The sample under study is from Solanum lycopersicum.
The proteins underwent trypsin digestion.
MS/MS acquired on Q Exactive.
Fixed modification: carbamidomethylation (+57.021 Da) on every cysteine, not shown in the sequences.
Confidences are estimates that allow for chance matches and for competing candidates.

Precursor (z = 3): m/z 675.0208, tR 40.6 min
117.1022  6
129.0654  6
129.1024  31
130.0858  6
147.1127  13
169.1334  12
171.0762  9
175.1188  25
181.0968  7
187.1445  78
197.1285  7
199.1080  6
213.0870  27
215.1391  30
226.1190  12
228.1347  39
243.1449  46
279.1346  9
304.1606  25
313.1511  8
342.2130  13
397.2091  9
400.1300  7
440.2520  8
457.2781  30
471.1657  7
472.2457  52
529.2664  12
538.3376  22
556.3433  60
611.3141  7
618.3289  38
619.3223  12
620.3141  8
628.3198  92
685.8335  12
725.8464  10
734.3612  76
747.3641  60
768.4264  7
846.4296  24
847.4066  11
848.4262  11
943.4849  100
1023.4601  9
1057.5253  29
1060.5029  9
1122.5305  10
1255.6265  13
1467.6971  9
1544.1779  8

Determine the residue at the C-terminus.
R, that is, arginine.

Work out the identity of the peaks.
y(1) (175.1188); internal PT-H2O (181.0968); a(2) (187.1445); b(2)-H2O (197.1285); internal PT (199.1080); internal PD (213.0870); b(2) (215.1391); internal LN (228.1347); internal NK (243.1449); y(2) (304.1606); internal PTN (313.1511); internal NKV (342.2130); b(4)-NH3 (440.2520); b(4) (457.2781); y(8)++ (472.2457); y(9)++ (529.2664); b(5)-H2O (538.3376); b(5) (556.3433); y(5) (618.3289); y(11)++ (628.3198); y(12)++ (685.8335); y(13)-NH3++ (725.8464); y(13)++ (734.3612); y(6) (747.3641); b(7) (768.4264); y(7) (846.4296); y(8) (943.4849); y(9) (1057.5253); y(11) (1255.6265); y(13) (1467.6971)

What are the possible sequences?
TLNKVPDPTNPVEGKEER (high)

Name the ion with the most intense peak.
Ion: y(8). m/z: 943.4849. Corresponds to the last 8 residues (PVEGKEER), charge 1+.